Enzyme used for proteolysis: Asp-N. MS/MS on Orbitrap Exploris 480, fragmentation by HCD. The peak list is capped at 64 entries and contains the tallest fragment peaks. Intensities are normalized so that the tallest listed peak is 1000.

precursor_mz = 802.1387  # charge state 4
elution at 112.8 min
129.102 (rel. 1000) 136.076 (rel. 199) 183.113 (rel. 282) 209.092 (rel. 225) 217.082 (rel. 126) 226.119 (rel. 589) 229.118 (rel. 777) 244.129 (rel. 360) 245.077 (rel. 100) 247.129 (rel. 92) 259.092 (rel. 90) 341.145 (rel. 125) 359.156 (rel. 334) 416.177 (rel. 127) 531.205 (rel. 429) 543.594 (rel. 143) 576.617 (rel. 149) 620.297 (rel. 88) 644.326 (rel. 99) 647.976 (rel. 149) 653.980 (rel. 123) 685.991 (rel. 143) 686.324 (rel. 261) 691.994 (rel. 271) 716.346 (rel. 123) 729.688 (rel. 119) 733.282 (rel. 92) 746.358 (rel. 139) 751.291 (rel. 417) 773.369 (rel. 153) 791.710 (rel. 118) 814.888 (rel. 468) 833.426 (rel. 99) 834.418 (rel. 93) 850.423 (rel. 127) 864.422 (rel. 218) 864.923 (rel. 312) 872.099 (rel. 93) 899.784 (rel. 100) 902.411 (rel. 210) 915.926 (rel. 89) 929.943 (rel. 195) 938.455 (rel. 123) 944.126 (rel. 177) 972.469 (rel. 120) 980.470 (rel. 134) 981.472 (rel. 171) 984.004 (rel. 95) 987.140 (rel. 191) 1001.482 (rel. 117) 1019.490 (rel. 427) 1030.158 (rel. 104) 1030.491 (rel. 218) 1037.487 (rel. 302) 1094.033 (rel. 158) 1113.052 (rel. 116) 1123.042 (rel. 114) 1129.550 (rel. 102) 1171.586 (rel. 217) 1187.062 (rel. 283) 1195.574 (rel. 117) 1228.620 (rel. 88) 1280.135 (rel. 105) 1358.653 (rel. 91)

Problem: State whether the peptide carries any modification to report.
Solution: Yes, deamidation on N5.

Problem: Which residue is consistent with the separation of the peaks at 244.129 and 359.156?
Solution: Measured gap 115.027 versus residue mass 115.027: a match to aspartate (D).

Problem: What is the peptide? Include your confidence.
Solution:
1. DKDGN(deam)GYISAAELRHVMTNLGEKLTDEEV	98%

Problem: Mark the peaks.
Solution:
mz,ion
136.076,Imm-Y
217.082,int TD
226.119,b2-18
229.118,y2-18
244.129,b2
245.077,int DE
247.129,y2
259.092,int EE
341.145,b3-18
359.156,b3
416.177,b4
531.205,b5
543.594,b15(3+)
576.617,b16(3+)
620.297,b17(3+)
653.980,b18(3+)
691.994,b19(3+)
729.688,b20(3+)
733.282,b7-18
746.358,b14(2+)
751.291,b7
791.710,b22(3+)
814.888,b15(2+)
833.426,y7
864.422,b16(2+)
864.923,b16(2+) iso1
872.099,b24(3+)
929.943,b17(2+)
944.126,b26(3+)
980.470,b18(2+)
984.004,y17-17(2+)
987.140,b27(3+)
1001.482,y9-18
1019.490,y9
1030.158,b28(3+)
1030.491,b28(3+) iso1
1037.487,b19(2+)
1094.033,b20(2+)
1171.586,y21(2+)
1187.062,b22(2+)

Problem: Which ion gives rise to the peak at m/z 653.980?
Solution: The peak at m/z 653.980 is assigned to b18(3+), which represents the first 18 residues (DKDGNGYISAAELRHVMT), charge 3+.

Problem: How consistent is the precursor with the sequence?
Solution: The theoretical m/z is 802.1384, which gives an error of +0.4 ppm.